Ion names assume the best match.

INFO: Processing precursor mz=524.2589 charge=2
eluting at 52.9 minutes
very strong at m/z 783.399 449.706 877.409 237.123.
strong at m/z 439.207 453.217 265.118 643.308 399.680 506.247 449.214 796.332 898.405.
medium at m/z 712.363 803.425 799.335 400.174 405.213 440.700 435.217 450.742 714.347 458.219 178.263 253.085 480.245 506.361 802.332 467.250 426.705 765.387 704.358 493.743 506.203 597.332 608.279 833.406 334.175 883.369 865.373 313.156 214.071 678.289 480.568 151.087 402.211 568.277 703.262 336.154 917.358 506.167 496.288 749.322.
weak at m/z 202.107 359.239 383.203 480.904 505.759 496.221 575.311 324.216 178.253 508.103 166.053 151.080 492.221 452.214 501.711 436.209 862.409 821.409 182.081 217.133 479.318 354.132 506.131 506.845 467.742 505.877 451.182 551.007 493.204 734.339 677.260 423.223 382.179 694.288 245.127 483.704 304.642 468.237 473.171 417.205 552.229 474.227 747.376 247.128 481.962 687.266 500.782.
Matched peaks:
783.399: y7
449.706: b8-H2O^2
237.123: a2
265.118: b2
898.405: b8-H2O
712.363: y6
765.387: y7-H2O
597.332: y5
336.154: b3
496.288: y4
383.203: y3
451.182: b4
552.229: b5
Top hit: TYADTLNHL
Probability correct: 0.99
Modifications: none; Chemical formula: C46H70N12O16; Calculated monoisotopic mass: 1046.5033 Da; Intensity explained: 29%; Cleavages seen: 5 of 8; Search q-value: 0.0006; Protein: NBAS subunit of NRZ tethering complex (NBAS, A2RRP1); Taxon: Homo sapiens; Measured neutral mass: 1046.503 Da; Residues whose order the peaks leave open: T1-Y2, N7-L9
Further peaks fit a co-eluting peptide: GIYAYGFEK (2+), giving b3 334.175, b4 405.213, y3 423.223, y4 480.245, b5 568.277, y5 643.308, y6 714.347, y7 877.409

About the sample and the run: Organism: Homo sapiens. Sample conditions: material: brain tumor tissue; clinical group: medulloblastoma; extract: HLA class I immunoprecipitation (W6/32). No protease step here; the peptides were measured undigested. How were the spectra acquired? On Orbitrap Fusion Lumos, using CID.